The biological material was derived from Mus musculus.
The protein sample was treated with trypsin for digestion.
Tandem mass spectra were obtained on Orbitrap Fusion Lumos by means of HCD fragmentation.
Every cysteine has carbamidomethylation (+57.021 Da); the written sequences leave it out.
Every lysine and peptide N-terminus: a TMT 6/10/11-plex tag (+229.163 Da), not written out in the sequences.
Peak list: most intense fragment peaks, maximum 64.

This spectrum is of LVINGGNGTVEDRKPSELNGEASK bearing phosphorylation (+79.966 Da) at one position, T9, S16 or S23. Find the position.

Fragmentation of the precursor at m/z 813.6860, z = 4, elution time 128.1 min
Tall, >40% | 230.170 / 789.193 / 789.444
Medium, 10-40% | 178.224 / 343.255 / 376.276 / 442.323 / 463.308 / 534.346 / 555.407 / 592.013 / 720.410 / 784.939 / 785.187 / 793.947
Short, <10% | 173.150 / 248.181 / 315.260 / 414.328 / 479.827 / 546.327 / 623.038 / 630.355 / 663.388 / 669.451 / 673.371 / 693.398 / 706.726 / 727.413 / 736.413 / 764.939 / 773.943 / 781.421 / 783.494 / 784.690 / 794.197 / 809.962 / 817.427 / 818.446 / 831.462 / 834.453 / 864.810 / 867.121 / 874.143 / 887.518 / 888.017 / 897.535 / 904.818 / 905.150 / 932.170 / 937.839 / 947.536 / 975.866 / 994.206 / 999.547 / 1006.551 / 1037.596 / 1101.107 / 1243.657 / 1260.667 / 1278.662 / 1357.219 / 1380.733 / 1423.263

It sits on T9: LVINGGNGT(+79.97)VEDRKPSELNGEASK. Evidence: y12^3+ at 592.013, y13^3+ at 630.355 and y10 at 1260.667. Fits T9. Does not fit S16. Checked against y2 at 463.308, y3 at 534.346 and y12^3+ at 592.013: T9 fits, no fit for S23.

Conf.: 0.98
Labelled peaks: tag ion (230.17), a1 (315.26), b1 (343.26), y1 (376.28), a2 (414.33), b2 (442.32), y2 (463.31), y3 (534.35), b3 (555.41), y12^3+ (592.01), y13^3+ (630.36), y4 (663.39), b4 (669.45), y14^3+ (673.37), y5 (720.41), b6 (783.49), parent-H3PO4^4+ (789.19), parent-H3PO4^4+ iso1 (789.44), y6-NH3 (817.43), y6 (834.45), y12^2+ (887.52), y12^2+ iso1 (888.02), b7 (897.54), y7 (947.54), b9-H3PO4 (1037.60), y10 (1260.67), b12-H3PO4 (1380.73)